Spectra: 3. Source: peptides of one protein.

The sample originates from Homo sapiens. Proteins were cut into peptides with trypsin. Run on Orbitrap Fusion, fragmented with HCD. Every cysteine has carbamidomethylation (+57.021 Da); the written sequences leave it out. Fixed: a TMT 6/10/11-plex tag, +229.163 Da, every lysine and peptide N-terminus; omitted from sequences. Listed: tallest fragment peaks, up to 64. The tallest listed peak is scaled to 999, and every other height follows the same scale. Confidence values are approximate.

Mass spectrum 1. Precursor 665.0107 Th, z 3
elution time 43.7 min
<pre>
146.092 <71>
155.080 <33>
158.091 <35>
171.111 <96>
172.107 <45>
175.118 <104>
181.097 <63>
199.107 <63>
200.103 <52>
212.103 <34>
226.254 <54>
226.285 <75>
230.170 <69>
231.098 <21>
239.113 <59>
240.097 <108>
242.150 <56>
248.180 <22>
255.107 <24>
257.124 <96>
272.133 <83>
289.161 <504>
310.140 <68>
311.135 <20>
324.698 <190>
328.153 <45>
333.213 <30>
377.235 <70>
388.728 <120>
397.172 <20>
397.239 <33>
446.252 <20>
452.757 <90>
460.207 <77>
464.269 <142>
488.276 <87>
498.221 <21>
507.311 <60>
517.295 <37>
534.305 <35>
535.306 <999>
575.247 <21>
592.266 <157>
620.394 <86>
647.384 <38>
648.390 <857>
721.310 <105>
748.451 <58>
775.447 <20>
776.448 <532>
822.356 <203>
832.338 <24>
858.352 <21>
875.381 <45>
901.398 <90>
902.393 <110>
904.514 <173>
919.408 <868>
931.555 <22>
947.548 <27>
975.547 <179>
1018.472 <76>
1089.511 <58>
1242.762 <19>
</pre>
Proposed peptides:
1) FSALQQAVPTESTDNR (prob. 99%)
Ions assigned:
<pre>
146.092 <71> = none
155.080 <33> = none
158.091 <35> = y1-17
171.111 <96> = internal AV
172.107 <45> = internal QA-28
175.118 <104> = y1
181.097 <63> = internal PT-18
199.107 <63> = internal PT
200.103 <52> = internal QA
212.103 <34> = none
226.254 <54> = none
226.285 <75> = none
230.170 <69> = cleaved tag
231.098 <21> = internal TE
239.113 <59> = none
240.097 <108> = none
242.150 <56> = internal LQ
248.180 <22> = none
255.107 <24> = none
257.124 <96> = internal QQ
272.133 <83> = y2-17
289.161 <504> = y2
310.140 <68> = none
311.135 <20> = none
324.698 <190> = none
328.153 <45> = none
333.213 <30> = none
377.235 <70> = b1
388.728 <120> = none
397.172 <20> = none
397.239 <33> = none
446.252 <20> = none
452.757 <90> = none
460.207 <77> = y8(2+)
464.269 <142> = b2
488.276 <87> = none
498.221 <21> = none
507.311 <60> = a3
517.295 <37> = b3-18
534.305 <35> = none
535.306 <999> = b3
575.247 <21> = none
592.266 <157> = y5
620.394 <86> = a4
647.384 <38> = none
648.390 <857> = b4
721.310 <105> = y6
748.451 <58> = a5
775.447 <20> = none
776.448 <532> = b5
822.356 <203> = y7
832.338 <24> = none
858.352 <21> = none
875.381 <45> = none
901.398 <90> = y8-18
902.393 <110> = none
904.514 <173> = b6
919.408 <868> = y8
931.555 <22> = none
947.548 <27> = a7
975.547 <179> = b7
1018.472 <76> = y9
1089.511 <58> = y10
1242.762 <19> = none
</pre>

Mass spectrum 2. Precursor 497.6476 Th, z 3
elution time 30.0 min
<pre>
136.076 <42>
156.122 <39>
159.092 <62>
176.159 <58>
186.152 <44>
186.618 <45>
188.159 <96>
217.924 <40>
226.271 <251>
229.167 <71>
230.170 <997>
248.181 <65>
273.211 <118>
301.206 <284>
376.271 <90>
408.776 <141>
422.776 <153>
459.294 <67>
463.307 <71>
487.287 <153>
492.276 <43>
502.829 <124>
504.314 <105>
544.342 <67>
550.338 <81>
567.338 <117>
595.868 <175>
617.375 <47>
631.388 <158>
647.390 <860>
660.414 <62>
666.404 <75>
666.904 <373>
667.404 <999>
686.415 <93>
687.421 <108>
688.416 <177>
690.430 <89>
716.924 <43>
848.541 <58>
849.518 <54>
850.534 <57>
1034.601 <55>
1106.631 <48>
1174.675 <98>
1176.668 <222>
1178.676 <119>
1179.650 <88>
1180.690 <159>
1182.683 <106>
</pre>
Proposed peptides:
1) AWKPSSK (prob. 99%)
Ions assigned:
<pre>
136.076 <42> = none
156.122 <39> = none
159.092 <62> = Imm-W
176.159 <58> = none
186.152 <44> = none
186.618 <45> = none
188.159 <96> = none
217.924 <40> = none
226.271 <251> = none
229.167 <71> = none
230.170 <997> = cleaved tag
248.181 <65> = none
273.211 <118> = a1
301.206 <284> = b1
376.271 <90> = y1
408.776 <141> = none
422.776 <153> = b3(2+)
459.294 <67> = a2
463.307 <71> = y2
487.287 <153> = b2
492.276 <43> = none
502.829 <124> = y5(2+)
504.314 <105> = none
544.342 <67> = none
550.338 <81> = y3
567.338 <117> = none
595.868 <175> = y6(2+)
617.375 <47> = none
631.388 <158> = none
647.390 <860> = y4
660.414 <62> = none
666.404 <75> = none
666.904 <373> = none
667.404 <999> = none
686.415 <93> = none
687.421 <108> = none
688.416 <177> = none
690.430 <89> = none
716.924 <43> = none
848.541 <58> = none
849.518 <54> = none
850.534 <57> = none
1034.601 <55> = none
1106.631 <48> = none
1174.675 <98> = none
1176.668 <222> = none
1178.676 <119> = none
1179.650 <88> = none
1180.690 <159> = none
1182.683 <106> = none
</pre>

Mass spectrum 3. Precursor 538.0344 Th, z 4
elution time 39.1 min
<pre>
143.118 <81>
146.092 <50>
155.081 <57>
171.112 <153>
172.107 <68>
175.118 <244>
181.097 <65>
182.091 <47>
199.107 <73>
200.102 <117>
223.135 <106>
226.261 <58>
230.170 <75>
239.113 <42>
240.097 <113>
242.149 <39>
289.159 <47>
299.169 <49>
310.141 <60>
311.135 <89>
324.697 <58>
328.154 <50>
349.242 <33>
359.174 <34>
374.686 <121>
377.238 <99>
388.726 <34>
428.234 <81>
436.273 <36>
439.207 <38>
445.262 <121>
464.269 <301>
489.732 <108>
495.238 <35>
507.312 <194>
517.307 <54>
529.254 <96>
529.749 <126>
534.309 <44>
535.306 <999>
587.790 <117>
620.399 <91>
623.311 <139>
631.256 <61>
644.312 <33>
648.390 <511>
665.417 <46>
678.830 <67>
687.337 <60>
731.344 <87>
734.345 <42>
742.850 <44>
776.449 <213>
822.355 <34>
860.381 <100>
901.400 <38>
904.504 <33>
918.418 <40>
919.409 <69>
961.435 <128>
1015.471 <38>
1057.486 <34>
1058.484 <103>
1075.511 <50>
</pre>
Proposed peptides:
1) FSALQQAVPTESTDNRR (prob. 99%)
Ions assigned:
<pre>
143.118 <81> = internal AV-28
146.092 <50> = none
155.081 <57> = none
171.112 <153> = internal AV
172.107 <68> = internal QA-28
175.118 <244> = y1
181.097 <65> = internal PT-18
182.091 <47> = none
199.107 <73> = internal PT
200.102 <117> = internal QA
223.135 <106> = y3(2+)
226.261 <58> = none
230.170 <75> = cleaved tag
239.113 <42> = none
240.097 <113> = none
242.149 <39> = internal LQ
289.159 <47> = none
299.169 <49> = internal QAV
310.141 <60> = none
311.135 <89> = none
324.697 <58> = none
328.154 <50> = none
349.242 <33> = a1
359.174 <34> = y9(3+)
374.686 <121> = y6(2+)
377.238 <99> = b1
388.726 <34> = none
428.234 <81> = y3-17
436.273 <36> = a2
439.207 <38> = y7(2+)
445.262 <121> = y3
464.269 <301> = b2
489.732 <108> = y8(2+)
495.238 <35> = none
507.312 <194> = a3
517.307 <54> = none
529.254 <96> = y9-18(2+)
529.749 <126> = y9-17(2+)
534.309 <44> = none
535.306 <999> = b3
587.790 <117> = y10(2+)
620.399 <91> = a4
623.311 <139> = y11(2+)
631.256 <61> = internal PTESTD
644.312 <33> = y5-17
648.390 <511> = b4
665.417 <46> = none
678.830 <67> = y12-17(2+)
687.337 <60> = y12(2+)
731.344 <87> = y6-17
734.345 <42> = none
742.850 <44> = y13-17(2+)
776.449 <213> = b5
822.355 <34> = none
860.381 <100> = y7-17
901.400 <38> = none
904.504 <33> = b6
918.418 <40> = none
919.409 <69> = none
961.435 <128> = y8-17
1015.471 <38> = none
1057.486 <34> = none
1058.484 <103> = y9-17
1075.511 <50> = y9
</pre>

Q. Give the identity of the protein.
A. Eukaryotic translation initiation factor 4 gamma 1 (EIF4G1, Q04637).